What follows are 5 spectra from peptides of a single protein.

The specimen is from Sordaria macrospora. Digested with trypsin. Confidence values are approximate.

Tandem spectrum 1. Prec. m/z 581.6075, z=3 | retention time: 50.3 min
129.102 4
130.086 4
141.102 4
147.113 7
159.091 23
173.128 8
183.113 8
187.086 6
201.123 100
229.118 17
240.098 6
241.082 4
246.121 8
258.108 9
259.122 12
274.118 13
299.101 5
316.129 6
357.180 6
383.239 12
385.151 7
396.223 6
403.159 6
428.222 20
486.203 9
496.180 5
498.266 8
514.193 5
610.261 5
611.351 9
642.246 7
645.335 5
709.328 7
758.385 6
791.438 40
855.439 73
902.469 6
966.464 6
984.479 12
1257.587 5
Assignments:
mz,ion
129.102,y_1-H2O+
130.086,y_1-NH3+
147.113,y_1+
159.091,Imm-W
201.123,a_2+
229.118,b_2+
240.098,internal QE-H2O
246.121,internal SW-CO
258.108,internal QE
274.118,internal SW
316.129,internal WE
357.180,b_3+
383.239,y_3+
385.151,internal ESW-H2O
396.223,y_7-CH4SO++
403.159,internal ESW
428.222,y_7++
498.266,y_4+
610.261,internal PM(ox)LDH
611.351,y_5+
709.328,internal PM(ox)LDHV
758.385,y_6+
791.438,y_7-CH4SO+
855.439,y_7+
966.464,y_8-H2O+
984.479,y_8+
1257.587,y_10+
Interpretation: DLQESWEPM(ox)LDHVK 0.99

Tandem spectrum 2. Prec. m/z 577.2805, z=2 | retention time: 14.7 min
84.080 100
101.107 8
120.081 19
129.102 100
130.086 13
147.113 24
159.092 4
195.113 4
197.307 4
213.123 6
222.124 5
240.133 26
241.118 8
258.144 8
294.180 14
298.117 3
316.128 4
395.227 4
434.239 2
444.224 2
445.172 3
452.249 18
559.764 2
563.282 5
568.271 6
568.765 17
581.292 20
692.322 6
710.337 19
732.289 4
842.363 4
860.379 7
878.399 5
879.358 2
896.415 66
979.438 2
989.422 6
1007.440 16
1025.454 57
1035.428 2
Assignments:
mz,ion
84.080,Imm-K-NH3
101.107,a_1+
120.081,Imm-F
129.102,y_1-H2O+
130.086,y_1-NH3+
147.113,y_1+
159.092,Imm-W
240.133,b_2-H2O+
241.118,b_2-NH3+
258.144,b_2+
294.180,y_2+
298.117,internal EW-H2O
316.128,internal EW
395.227,y_3+
434.239,y_4-H2O+
444.224,b_3+
445.172,internal EWE
452.249,y_4+
563.282,y_5-H2O+
568.271,precursor-H2O++
568.765,precursor-NH3++
581.292,y_5+
692.322,y_6-H2O+
710.337,y_6+
842.363,b_7-H2O+
860.379,b_7+
878.399,y_7-H2O+
896.415,y_7+
1007.440,b_8+
1025.454,y_8+
Interpretation: KEWEEGTFK 0.99

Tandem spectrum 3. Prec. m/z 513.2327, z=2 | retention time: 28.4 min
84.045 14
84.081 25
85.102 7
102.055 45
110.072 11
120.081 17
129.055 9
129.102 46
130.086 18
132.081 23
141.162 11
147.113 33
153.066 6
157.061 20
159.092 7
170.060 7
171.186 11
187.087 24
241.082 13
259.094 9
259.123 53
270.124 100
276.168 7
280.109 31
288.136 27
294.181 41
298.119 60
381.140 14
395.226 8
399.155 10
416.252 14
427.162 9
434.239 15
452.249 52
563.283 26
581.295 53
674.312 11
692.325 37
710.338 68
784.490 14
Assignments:
mz,ion
84.045,Imm-E-H2O
84.081,Imm-K-NH3
102.055,a_1+
120.081,Imm-F
129.102,y_1-H2O+
130.086,y_1-NH3+
147.113,y_1+
159.092,Imm-W
241.082,internal EE-H2O
259.094,internal EE
276.168,y_2-H2O+
288.136,a_2+
294.181,y_2+
298.119,b_2-H2O+
395.226,y_3+
427.162,b_3-H2O+
434.239,y_4-H2O+
452.249,y_4+
563.283,y_5-H2O+
581.295,y_5+
692.325,y_6-H2O+
710.338,y_6+
Interpretation: EWEEGTFK 0.99

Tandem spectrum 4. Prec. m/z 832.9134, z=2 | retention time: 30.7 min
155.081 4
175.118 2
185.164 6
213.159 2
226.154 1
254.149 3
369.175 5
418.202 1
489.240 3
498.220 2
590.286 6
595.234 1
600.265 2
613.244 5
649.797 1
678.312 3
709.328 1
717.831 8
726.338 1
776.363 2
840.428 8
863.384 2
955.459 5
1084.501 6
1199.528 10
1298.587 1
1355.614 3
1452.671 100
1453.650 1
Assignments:
mz,ion
155.081,internal PG
175.118,y_1+
185.164,a_2+
213.159,b_2+
254.149,internal VPG
369.175,internal PGVD
418.202,y_3+
489.240,y_4+
498.220,internal PGVDE
590.286,y_5+
600.265,y_10++
613.244,internal PGVDED
649.797,y_11++
678.312,y_12++
709.328,y_6-H2O+
717.831,y_13-H2O++
776.363,y_14++
840.428,y_7+
955.459,y_8+
1084.501,y_9+
1199.528,y_10+
1298.587,y_11+
1355.614,y_12+
1452.671,y_13+
Interpretation: IVPGVDEDIHTANER 0.99

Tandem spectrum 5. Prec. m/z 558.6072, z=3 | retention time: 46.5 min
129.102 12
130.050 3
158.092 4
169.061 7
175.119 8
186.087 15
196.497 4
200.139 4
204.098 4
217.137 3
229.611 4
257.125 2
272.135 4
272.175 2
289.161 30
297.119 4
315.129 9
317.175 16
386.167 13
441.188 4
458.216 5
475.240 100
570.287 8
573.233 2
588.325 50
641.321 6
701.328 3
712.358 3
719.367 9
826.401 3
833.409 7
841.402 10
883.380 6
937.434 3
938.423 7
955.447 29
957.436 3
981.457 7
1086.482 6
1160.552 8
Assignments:
mz,ion
130.050,b_1+
158.092,y_1-NH3+
169.061,b_2-H2O+
175.119,y_1+
186.087,internal GQ
200.139,internal AK
229.611,y_4-NH3++
257.125,internal GQA
272.135,y_3-NH3+
289.161,y_3+
297.119,b_3-H2O+
315.129,b_3+
386.167,b_4+
458.216,y_4-NH3+
475.240,y_4+
573.233,internal PTENM
588.325,y_5+
712.358,b_7+
719.367,y_6+
833.409,y_7+
841.402,b_8+
937.434,b_9-H2O+
938.423,b_9-NH3+
955.447,b_9+
1086.482,b_10+
1160.552,y_10+
Interpretation: (ac)-SGQAKPTENMLWGGR 0.99

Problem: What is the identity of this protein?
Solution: argininosuccinate lyase (SMACR_03590, A0A8S9A7M6).

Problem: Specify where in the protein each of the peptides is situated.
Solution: SGQAKPTENMLWGGR (2-16), KEWEEGTFK (76-84), EWEEGTFK (77-84), IVPGVDEDIHTANER (85-99), DLQESWEPMLDHVK (330-343).

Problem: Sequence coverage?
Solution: 53/466 residues (11%).